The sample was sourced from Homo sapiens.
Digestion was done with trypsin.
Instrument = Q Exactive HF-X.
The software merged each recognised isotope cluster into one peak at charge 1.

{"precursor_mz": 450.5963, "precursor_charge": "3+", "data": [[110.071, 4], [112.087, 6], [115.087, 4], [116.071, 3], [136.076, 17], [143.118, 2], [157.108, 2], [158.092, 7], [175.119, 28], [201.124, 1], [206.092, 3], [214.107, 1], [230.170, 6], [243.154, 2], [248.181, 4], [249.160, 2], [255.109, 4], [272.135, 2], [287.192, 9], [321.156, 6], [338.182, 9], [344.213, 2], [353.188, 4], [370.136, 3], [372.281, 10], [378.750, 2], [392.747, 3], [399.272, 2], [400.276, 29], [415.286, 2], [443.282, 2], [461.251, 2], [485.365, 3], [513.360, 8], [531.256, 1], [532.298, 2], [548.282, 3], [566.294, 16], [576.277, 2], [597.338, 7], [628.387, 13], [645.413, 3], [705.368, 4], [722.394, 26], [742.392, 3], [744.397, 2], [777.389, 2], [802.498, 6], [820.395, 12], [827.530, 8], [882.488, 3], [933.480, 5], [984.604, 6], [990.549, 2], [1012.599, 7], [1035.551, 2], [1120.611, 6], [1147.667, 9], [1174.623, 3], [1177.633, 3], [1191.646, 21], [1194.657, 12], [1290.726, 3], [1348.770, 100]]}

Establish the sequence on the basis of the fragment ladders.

The uncharged mass of the precursor at m/z 450.5963 (3+) is 1348.767 Da.

Reading from the C-terminal end, the y series starts at water plus a proton (19.018):
y1 175.119: +156.101 = R
y2 338.182: +163.063 = Y
y4 566.294: +228.112 = a gap (could be D + L/I, or E + V, or M + P, in either order)
y5 722.394: +156.100 = R
From the final y ion to the whole peptide (MH+): 627.38 = a stretch that the mass alone does not identify

Take a proton (1.007) as the start and read the b series from the N-terminus:
b1 287.192: +286.185 = G with the terminal +229.16
b2 400.276: +113.084 = L/I
b3 513.360: +113.084 = L/I
b4 628.387: +115.027 = D
b? 1012.599: +384.212 = a stretch that the mass alone does not identify
How far from the last b ion to MH+ minus water? 319.16 = a gap (could be R + Y, in either order)

Putting the steps together: (+229.16)-GLLDR[228.112]YR. This is not a full sequence. L is written for L/I.

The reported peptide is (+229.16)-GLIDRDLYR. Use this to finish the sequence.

228.112 Da is DL, whose residues add up to 228.111.
The peptide's calculated mass is 1348.767 Da.

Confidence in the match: 0.99
Fragment ions: 175.119: y_1, 338.182: y_2, 566.294: y_4, 722.394: y_5, 532.298: y_8(2+), 287.192: b_1, 400.276: b_2, 513.360: b_3, 628.387: b_4, 392.747: b_5(2+), 1012.599: b_7, 157.108: y_1-H2O, 158.092: y_1-NH3, 321.156: y_2-NH3, 548.282: y_4-H2O, 705.368: y_5-NH3, 353.188: y_5-NH3(2+), 820.395: y_6-NH3, 933.480: y_7-NH3, 882.488: b_6-NH3, 372.281: a_2, 485.365: a_3, 984.604: a_7, 272.135: internal-DR, 112.087: immonium R-NH3, 136.076: immonium Y, 230.170: whole tag